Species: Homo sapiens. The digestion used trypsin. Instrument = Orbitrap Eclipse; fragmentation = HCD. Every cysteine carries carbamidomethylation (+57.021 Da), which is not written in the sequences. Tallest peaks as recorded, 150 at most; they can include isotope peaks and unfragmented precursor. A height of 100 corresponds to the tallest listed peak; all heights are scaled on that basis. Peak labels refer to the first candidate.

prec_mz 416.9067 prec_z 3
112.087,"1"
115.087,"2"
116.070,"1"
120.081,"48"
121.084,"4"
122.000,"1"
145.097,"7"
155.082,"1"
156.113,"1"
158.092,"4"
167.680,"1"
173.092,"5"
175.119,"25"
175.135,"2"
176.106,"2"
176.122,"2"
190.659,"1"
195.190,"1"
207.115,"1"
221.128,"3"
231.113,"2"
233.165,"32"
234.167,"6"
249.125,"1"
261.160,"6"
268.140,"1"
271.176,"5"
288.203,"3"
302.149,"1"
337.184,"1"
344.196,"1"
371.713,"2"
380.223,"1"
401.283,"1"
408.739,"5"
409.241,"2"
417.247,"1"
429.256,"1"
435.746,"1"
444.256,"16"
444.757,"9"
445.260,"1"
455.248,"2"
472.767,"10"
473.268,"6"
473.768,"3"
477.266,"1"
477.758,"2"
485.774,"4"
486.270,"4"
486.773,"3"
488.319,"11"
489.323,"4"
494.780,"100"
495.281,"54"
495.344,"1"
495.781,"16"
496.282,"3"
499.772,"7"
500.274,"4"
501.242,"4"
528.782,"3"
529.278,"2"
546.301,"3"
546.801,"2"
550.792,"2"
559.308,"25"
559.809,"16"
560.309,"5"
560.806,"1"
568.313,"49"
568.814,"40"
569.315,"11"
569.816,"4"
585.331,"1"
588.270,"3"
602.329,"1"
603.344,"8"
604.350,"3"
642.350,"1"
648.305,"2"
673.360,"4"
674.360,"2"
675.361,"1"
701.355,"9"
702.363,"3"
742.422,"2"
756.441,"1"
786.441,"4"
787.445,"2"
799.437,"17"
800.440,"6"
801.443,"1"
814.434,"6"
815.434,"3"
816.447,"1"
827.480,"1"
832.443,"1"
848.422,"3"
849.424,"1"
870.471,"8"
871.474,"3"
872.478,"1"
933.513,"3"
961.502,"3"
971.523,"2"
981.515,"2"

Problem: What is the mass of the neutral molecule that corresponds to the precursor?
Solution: 1247.698 Da [(m/z − 1.00728) × 3].

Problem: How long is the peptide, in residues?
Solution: The peptide has 11 residues.

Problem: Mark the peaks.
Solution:
175.119,y(1) +R
288.203,y(2) +I
401.283,y(3) +I
488.319,y(4) +S
603.344,y(5) +D
380.223,y(6)^2+ +R
408.739,y(7)^2+ +G
444.256,y(8)^2+ +A
494.780,y(9)^2+ +T
568.313,y(10)^2+ +F
261.160,b(2) +LF
848.422,b(8)
961.502,b(9) +I
158.092,y(1)-NH3
271.176,y(2)-NH3
585.331,y(5)-H2O
742.422,y(6)-NH3
371.713,y(6)-NH3^2+
799.437,y(7)-NH3
870.471,y(8)-NH3
435.746,y(8)-NH3^2+
971.523,y(9)-NH3
485.774,y(9)-H2O^2+
486.270,y(9)-NH3^2+
559.308,y(10)-H2O^2+
344.196,b(3)-H2O
233.165,a(2)
933.513,a(9)
145.097,internal TA-CO
155.082,internal TA-H2O
173.092,internal TA
221.128,internal FT-CO
231.113,internal FT-H2O
249.125,internal FT
112.087,immonium R-NH3
120.081,immonium F
121.084,immonium F M+1
176.122,y(1) M+1
234.167,a(2) M+1
409.241,y(7)^2+ M+1
444.757,y(8)^2+ M+1
445.260,y(8)^2+ M+2
486.773,y(9)-NH3^2+ M+1
489.323,y(4) M+1
495.281,y(9)^2+ M+1
495.781,y(9)^2+ M+2
496.282,y(9)^2+ M+3
559.809,y(10)-H2O^2+ M+1
560.309,y(10)-H2O^2+ M+2
560.806,y(10)-H2O^2+ M+3
568.814,y(10)^2+ M+1
569.315,y(10)^2+ M+2
569.816,y(10)^2+ M+3
604.350,y(5) M+1
800.440,y(7)-NH3 M+1
801.443,y(7)-NH3 M+2
849.424,b(8) M+1
871.474,y(8)-NH3 M+1
872.478,y(8)-NH3 M+2

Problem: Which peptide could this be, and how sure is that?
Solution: LFTAGRDSIIR (99%)